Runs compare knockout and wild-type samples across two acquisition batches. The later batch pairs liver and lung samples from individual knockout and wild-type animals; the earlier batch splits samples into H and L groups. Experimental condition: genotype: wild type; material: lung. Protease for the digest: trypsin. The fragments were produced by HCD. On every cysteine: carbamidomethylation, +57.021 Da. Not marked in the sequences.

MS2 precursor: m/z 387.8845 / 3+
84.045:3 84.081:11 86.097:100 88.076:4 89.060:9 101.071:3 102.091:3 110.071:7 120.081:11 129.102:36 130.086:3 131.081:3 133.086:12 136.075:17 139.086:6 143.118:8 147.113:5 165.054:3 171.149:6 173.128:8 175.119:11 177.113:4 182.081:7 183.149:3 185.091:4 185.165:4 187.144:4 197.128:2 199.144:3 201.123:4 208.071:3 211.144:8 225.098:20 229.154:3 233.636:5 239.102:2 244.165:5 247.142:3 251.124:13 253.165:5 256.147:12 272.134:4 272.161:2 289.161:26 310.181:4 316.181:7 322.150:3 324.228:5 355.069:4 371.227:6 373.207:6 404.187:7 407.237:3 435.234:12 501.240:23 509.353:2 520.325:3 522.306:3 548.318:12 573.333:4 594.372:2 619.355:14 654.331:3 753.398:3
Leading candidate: SHPLLIPDNR
Posterior probability: 99%
Alternatives: none found
Theoretical neutral mass: 1160.6302 Da | Error: +1.3 ppm | Bond coverage: 8 of 9
Peak assignments: 86.097 is L/I immonium, 289.161 is y2, 501.240 is y4, 225.098 is b2, 251.124 is y4^2+, 548.318 is b5, 435.234 is b4, 175.119 is y1, 211.144 is int. PL, 110.071 is H immonium, 404.187 is y3, 324.228 is int. PLL, 272.134 is y2-NH3, 183.149 is int. PL-CO, 520.325 is a5, 322.150 is b3, 407.237 is a4